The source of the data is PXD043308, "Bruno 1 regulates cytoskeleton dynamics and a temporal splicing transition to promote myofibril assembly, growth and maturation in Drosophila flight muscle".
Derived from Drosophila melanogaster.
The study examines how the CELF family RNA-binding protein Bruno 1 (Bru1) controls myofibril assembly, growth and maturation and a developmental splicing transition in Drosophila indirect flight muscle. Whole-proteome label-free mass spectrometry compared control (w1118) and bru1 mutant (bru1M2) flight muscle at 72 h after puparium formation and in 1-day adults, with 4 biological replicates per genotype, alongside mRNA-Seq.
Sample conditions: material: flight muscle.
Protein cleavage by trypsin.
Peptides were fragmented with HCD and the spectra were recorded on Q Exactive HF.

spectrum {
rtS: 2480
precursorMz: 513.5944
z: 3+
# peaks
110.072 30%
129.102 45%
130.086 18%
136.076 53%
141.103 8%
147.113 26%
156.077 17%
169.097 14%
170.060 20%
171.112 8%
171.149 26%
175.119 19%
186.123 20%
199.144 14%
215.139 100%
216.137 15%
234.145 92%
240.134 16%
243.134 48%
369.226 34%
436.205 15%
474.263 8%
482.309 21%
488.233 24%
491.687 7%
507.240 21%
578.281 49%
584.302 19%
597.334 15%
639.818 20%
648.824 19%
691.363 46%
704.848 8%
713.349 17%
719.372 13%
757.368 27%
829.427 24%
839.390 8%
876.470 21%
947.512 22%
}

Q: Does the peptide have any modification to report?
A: The answer is yes: carbamidomethylation on K7.

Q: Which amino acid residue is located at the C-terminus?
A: K, that is, lysine.

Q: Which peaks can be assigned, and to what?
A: y1 +K at 147.113 | y2 +S at 234.145 | y4 +SD at 436.205 | y5 +A at 507.240 | y6 +A at 578.281 | y7 +L at 691.363 | y8 +K(cam) at 876.470 | y9 +A at 947.512 | y9++ at 474.263 | y11++ +GY at 584.302 | y12++ +E at 648.824 | y13++ +E at 713.349 | b2 +LE at 243.134 | y1-H2O at 129.102 | y1-NH3 at 130.086 | y2-H2O at 216.137 | y12-H2O++ at 639.818 | a2 at 215.139 | immonium Y at 136.076

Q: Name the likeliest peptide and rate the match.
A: LEEGYAK(cam)LAASDSK (probable, 90%)

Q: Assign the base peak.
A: m/z 215.139 corresponds to a2, i.e. the first 2 residues (LE), charge 1+, minus CO.

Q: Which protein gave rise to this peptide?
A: Arginine kinase 1 (Argk1, P48610), residues 10 to 23; the same sequence is also encoded elsewhere (other genes: 1).

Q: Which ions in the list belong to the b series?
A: b2.